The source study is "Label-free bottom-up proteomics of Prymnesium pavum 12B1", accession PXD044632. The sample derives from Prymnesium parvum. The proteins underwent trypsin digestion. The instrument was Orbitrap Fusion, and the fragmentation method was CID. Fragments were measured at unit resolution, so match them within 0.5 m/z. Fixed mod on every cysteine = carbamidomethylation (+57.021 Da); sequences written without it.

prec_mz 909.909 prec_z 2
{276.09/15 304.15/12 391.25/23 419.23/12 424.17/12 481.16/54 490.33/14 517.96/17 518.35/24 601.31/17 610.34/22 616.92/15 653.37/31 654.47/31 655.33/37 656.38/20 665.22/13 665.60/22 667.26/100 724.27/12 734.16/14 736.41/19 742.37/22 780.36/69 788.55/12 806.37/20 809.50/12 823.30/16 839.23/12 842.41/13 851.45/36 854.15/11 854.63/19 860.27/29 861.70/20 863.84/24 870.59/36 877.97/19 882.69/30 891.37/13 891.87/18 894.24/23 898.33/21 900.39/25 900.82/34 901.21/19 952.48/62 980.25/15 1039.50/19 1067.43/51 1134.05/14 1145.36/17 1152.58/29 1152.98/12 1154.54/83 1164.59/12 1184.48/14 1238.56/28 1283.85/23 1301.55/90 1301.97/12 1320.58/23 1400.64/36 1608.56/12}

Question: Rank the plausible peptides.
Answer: VGDFVM[Oxidation]SDTALGEGGYGK, probability 0.99

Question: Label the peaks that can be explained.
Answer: 391.25 a4; 419.23 b4; 424.17 y4; 481.16 y5; 490.33 a5; 518.35 b5; 610.34 y6; 665.22 b6; 667.26 y7; 724.27 a7; 780.36 y8; 851.45 y9; 900.82 precursor-H2O²⁺; 952.48 y10; 1039.50 b10; 1067.43 y11; 1152.58 b11; 1154.54 y12; 1301.55 y13; 1320.58 b13-H2O; 1400.64 y14

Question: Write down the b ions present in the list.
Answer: b4, b5, b6, b10 and b11.

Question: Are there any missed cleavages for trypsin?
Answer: None present.

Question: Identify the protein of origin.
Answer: non-specific serine/threonine protein kinase (AB1Y20_006682, A0AB34J0D7), residues 31 to 48.

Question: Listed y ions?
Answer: y4, y5, y6, y7, y8, y9, y10, y11, y12, y13 and y14.